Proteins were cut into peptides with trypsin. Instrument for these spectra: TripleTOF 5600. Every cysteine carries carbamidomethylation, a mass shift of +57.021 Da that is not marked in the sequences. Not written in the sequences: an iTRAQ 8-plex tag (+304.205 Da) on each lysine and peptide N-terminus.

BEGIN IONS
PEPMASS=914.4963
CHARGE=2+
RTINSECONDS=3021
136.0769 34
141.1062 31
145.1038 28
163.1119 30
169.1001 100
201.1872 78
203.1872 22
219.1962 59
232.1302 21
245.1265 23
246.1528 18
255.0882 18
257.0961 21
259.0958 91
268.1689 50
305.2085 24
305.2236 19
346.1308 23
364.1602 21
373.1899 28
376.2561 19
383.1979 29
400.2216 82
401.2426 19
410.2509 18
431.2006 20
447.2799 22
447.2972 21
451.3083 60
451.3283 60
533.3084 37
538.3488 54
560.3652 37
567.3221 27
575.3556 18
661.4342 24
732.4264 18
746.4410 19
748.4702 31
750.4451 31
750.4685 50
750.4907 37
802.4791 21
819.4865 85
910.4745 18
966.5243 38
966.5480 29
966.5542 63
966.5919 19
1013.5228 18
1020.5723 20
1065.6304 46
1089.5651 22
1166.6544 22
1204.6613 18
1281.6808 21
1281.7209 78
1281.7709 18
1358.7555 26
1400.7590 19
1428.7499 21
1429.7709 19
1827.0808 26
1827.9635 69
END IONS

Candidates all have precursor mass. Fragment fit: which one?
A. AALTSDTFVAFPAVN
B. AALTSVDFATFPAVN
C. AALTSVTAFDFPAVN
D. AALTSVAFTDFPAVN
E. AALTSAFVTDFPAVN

Chosen: E (AALTSAFVTDFPAVN). Matched b and y ions: 7 for A, 7 for B, 8 for C, 9 for D and 11 for E.

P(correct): 0.99
Peak assignments:
- 232.1302: y2+
- 400.2216: y4+
- 376.2561: b1+
- 447.2799: b2+
- 560.3652: b3+
- 819.4865: b6+
- 966.5542: b7+
- 1065.6304: b8+
- 1166.6544: b9+
- 1281.6808: b10+
- 1428.7499: b11+
- 383.1979: y4-NH3+